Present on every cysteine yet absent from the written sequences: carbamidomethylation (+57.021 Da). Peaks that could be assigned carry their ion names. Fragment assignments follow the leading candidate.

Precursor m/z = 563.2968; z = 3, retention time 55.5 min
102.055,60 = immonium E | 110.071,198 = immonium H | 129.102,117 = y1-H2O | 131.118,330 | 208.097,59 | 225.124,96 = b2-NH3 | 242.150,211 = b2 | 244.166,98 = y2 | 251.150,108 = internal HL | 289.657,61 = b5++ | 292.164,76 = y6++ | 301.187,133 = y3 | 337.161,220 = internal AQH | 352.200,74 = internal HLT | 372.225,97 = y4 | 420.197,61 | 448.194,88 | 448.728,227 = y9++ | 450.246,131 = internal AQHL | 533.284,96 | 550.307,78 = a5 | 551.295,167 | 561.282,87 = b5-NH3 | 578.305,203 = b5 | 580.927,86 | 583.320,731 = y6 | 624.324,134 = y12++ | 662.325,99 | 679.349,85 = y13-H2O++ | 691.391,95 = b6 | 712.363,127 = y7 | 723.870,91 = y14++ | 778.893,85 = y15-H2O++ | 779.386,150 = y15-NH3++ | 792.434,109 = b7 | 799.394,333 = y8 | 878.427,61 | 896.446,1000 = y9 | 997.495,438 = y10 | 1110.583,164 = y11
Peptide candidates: {"LQAQHLTPSEPNAGPK": "99%"}
PTMs: none
Elemental formula: C73H118N22O24
Calculated mass: 1686.8689 Da
Precursor error: -0.2 ppm
Share of listed intensity explained: 85%
Protein match: Succinate/fumarate mitochondrial transporter (SFC1, P33303)
Residues: 139-154
Protein's organism: Saccharomyces cerevisiae
Precursor neutral mass: 1686.869 Da
Residues the ladder does not order: L1-Q2, A3-Q4, P11-N12, P15-K16

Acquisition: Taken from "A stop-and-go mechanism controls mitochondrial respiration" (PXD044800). Biological source: Saccharomyces cerevisiae. Conditions of this sample: material: mitochondria. Proteins were digested with trypsin. These spectra were measured on Orbitrap Exploris 480.